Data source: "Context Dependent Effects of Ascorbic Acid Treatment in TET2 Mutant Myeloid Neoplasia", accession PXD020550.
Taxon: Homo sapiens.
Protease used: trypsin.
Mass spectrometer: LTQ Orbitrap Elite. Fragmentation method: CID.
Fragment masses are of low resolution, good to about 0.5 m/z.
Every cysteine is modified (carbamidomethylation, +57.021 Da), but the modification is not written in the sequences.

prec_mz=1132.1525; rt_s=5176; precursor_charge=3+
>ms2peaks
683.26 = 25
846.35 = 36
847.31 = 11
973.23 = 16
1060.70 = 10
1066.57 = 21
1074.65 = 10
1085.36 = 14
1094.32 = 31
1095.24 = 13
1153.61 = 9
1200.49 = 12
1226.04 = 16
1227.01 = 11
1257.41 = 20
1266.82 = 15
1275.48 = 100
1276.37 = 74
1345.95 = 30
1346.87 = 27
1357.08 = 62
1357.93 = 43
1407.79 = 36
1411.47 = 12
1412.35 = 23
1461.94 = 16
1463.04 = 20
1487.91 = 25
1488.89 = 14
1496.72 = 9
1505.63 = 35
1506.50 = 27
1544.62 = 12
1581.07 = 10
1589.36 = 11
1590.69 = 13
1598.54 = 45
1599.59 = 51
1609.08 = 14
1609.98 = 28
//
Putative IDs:
- AQWSTMCMLVELHTQSQDRFVYTCNEC, 99%
Chemical formula: C142H216N40O47S5 | Theoretical neutral mass: 3393.4345 Da | Bond coverage: 13 of 26 | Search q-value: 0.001 | Protein match: Histone acetyltransferase p300 (EP300, Q09472) | Residues: 1647-1673 | Taxon: Homo sapiens | Measured neutral mass: 3393.436 Da | Peptide ends: one end was not made by the enzyme | Order not fixed by the main ion series: A1-Q2, C7-M8, L9-V10, E11-L12, H13-F20, T23-N25
Peak annotations: 683.26 (y5), 846.35 (y6), 973.23 (y15++), 1094.32 (y17++), 1200.49 (y19++), 1345.95 (y21++), 1411.47 (y22++), 1461.94 (y23++), 1505.63 (y24++), 1598.54 (y25++), 1226.04 (b20++), 1275.48 (b21++), 1357.08 (b22++), 1544.62 (b25++), 1609.08 (b26++), 1589.36 (y25-H2O++)